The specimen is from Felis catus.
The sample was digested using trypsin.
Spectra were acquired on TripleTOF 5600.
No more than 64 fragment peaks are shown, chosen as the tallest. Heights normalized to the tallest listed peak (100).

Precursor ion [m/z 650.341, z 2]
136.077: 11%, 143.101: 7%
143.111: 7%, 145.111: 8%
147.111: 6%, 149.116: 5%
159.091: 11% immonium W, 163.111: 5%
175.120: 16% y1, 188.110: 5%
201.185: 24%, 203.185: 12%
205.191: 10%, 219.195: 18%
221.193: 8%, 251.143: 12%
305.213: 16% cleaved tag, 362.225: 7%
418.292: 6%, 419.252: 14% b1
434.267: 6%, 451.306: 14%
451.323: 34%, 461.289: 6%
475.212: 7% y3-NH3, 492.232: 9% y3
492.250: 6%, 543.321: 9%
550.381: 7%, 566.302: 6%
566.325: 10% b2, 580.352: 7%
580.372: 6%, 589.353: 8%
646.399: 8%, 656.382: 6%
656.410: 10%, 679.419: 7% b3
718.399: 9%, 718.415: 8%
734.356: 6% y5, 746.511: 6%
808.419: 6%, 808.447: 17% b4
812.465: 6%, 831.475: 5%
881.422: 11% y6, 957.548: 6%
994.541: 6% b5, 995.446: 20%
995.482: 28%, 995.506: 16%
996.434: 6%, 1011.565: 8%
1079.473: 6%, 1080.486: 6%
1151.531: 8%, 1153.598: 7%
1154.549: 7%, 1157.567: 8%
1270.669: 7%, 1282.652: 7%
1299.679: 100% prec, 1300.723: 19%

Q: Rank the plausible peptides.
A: [iTRAQ8plex]-NFIEWMR
Confidence: very high, 98%
Runners-up: none

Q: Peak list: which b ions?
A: b1, b2, b3, b4 and b5.